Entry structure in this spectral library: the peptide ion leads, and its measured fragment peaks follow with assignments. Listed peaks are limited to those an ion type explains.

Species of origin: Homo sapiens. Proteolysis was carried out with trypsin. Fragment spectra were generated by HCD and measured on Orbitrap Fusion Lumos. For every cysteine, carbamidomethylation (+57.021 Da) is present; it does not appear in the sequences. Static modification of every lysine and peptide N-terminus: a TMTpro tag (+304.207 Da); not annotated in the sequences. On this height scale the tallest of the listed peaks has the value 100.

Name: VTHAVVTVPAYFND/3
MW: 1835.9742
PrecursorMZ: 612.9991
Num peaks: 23
120.081 32 imm(F)
136.076 25 imm(Y)
169.097 8 internal PA
231.061 8 y2-NH3
248.088 11 y2
262.119 6 internal FN
321.699 17 b3++
332.161 8 internal PAY
357.217 48 b4++
378.129 5 y3-NH3
406.751 44 b5++
456.286 21 b6++
497.804 100 b7-H2O++
506.809 16 b7++
547.339 21 b8-H2O++
556.344 5 b8++
604.870 4 b9++
642.390 4 b3
713.427 7 b4
812.496 7 b5
911.563 5 b6
994.601 4 b7-H2O
1093.669 4 b8-H2O
Probability correct: 0.99

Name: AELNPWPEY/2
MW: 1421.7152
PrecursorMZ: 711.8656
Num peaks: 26
159.092 3 imm(W)
199.108 22 internal PE-CO
227.103 37 internal PE
228.134 2 internal LN
256.145 13 internal PW-CO
284.139 7 internal PW
293.113 16 y2-H2O
305.214 2 cleaved tag
311.124 3 y2
348.258 1 a1
376.252 8 b1
390.166 4 y3-H2O
408.177 37 y3
477.300 3 a2
505.295 25 b2
590.384 3 a3
594.255 1 y4
618.379 26 b3
704.427 9 a4
714.411 2 b4-H2O
715.397 2 b4-NH3
732.421 100 b4
829.474 12 b5
987.558 16 a6
998.527 1 b6-NH3
1015.552 7 b6
Probability correct: 0.99

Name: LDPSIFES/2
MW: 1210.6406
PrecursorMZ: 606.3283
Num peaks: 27
120.081 78 imm(F)
167.082 4 internal PS-H2O
185.092 1 internal PS
213.087 2 internal DP
217.082 39 y2-H2O
233.165 4 internal IF-CO
235.092 5 y2
249.123 24 internal FE-CO
261.160 2 internal IF
277.118 30 internal FE
280.166 2 internal PSI-H2O
298.176 1 internal PSI
305.214 6 cleaved tag
364.150 17 y3-H2O
382.161 3 y3
390.304 4 a1
418.299 17 b1
533.326 100 b2
630.378 5 b3
689.415 8 a4
699.400 71 b4-H2O
717.411 89 b4
802.499 30 a5
812.484 17 b5-H2O
830.494 63 b5
949.566 4 a6
977.562 9 b6
Probability correct: 0.99

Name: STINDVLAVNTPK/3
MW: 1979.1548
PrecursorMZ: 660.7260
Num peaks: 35
185.128 2 internal LA
214.118 3 internal VN
216.098 9 internal NT
230.077 11 internal ND
274.690 14 y2++
305.214 5 cleaved tag
315.166 3 internal VNT
316.209 3 y3-H2O++
343.162 3 internal IND
373.230 7 y4-H2O++
373.723 3 y4-NH3++
392.247 4 b1
451.321 19 y1
475.285 3 b2-H2O
493.295 13 b2
548.373 93 y2
606.379 26 b3
631.411 4 y3-H2O
649.421 11 y3
720.422 7 b4
745.453 13 y4-H2O
746.439 9 y4-NH3
763.464 20 y4
835.449 100 b5
844.521 3 y5-H2O
845.508 3 y5-NH3
862.533 6 y5
906.522 3 a6
915.559 3 y6-H2O
916.545 2 y6-NH3
933.570 4 y6
934.517 55 b6
1047.601 17 b7
1118.638 17 b8
1217.707 4 b9
Probability correct: 0.99

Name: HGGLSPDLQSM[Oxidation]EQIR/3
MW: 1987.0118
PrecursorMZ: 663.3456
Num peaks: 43
175.119 27 y1
185.092 21 internal SP
201.123 9 internal LS
213.087 68 internal PD
221.640 24 b1++
250.151 31 b2++
278.662 100 b3++
288.203 12 y2
300.119 29 internal SPD
326.171 20 internal PDL
335.204 35 b4++
369.715 70 b5-H2O++
378.720 53 b5++
414.278 14 a1
416.261 18 y3
442.273 45 b1
454.230 10 internal PDLQ
475.754 10 b7-H2O++
476.256 10 b7-H2O++ isotope
484.759 53 b7++
499.295 16 b2
545.304 19 y4
556.316 77 b3
628.341 12 y5-CH4SO
641.405 31 a4
669.400 49 b4
715.372 67 y6-CH4SO
728.436 13 a5
738.421 37 b5-H2O
756.432 55 b5
779.370 50 y6
843.430 38 y7-CH4SO
844.432 41 y7-CH4SO isotope
907.428 29 y7
908.431 29 y7 isotope
956.513 28 y8-CH4SO
957.517 33 y8-CH4SO isotope
968.510 19 b7
1020.510 15 y8
1021.514 17 y8 isotope
1071.541 22 y9-CH4SO
1168.592 37 y10-CH4SO
1232.590 15 y10
Probability correct: 0.99

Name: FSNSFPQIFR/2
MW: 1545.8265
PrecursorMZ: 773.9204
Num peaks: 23
120.081 48 imm(F)
158.092 16 y1-NH3
175.118 88 y1
305.160 28 y2-NH3
305.214 40 cleaved tag
322.187 17 y2
424.287 39 a1
435.271 22 y3
452.283 58 b1
539.315 15 b2
643.356 44 y5-NH3
653.358 24 b3
660.382 54 y5
722.379 25 b4-H2O
740.389 62 b4
807.450 27 y6
859.461 32 a5
869.447 18 b5-H2O
887.458 100 b5
991.505 15 y8-NH3
1008.524 21 y8
1095.556 46 y9
1112.569 19 b7
Probability correct: 0.99